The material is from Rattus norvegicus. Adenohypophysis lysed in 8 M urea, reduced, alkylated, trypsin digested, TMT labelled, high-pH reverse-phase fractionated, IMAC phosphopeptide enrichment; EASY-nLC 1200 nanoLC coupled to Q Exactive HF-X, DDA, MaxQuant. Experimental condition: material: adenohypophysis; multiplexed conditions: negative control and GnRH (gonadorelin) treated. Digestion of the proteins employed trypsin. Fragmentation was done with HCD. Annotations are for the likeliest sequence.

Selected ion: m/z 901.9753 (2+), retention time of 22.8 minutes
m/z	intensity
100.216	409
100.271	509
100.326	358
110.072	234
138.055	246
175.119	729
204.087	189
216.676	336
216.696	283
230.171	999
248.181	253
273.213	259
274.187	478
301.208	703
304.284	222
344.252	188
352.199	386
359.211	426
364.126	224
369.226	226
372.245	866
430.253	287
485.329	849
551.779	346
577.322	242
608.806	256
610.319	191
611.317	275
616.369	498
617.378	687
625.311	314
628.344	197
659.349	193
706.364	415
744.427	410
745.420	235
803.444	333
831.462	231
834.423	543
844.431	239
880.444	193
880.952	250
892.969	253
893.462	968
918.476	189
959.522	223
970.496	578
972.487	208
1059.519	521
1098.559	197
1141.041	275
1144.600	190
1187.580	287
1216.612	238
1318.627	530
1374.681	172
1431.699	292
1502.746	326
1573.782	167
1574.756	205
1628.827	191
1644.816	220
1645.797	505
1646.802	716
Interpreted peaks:
175.119: y1 +R
274.187: y2 +V
659.349: y5 +QQE
844.431: y7 +GQ
972.487: y8 +Q
1059.519: y9 +S
1187.580: y10 +Q
1318.627: y11 +M
1431.699: y12 +L
1502.746: y13 +A
301.208: b1 +[TMT6plex]-A
372.245: b2 +A
485.329: b3 +L
616.369: b4 +M
744.427: b5 +Q
831.462: b6 +S
959.522: b7 +Q
1144.600: b9 +GQ
1628.827: b13
273.213: a1
344.252: a2
892.969: parent-18^2
893.462: parent-17^2
230.171: tag ion
Shortlist:
#1 [TMT6plex]-AALMQSQGQQQEVR (99%)
Mass error: +2.9 ppm | Backbone bonds with an ion: 10 of 13 | Source protein: Nuclear mitotic apparatus protein 1 (Numa1, F1LW91) | Neutral mass: 1801.936 Da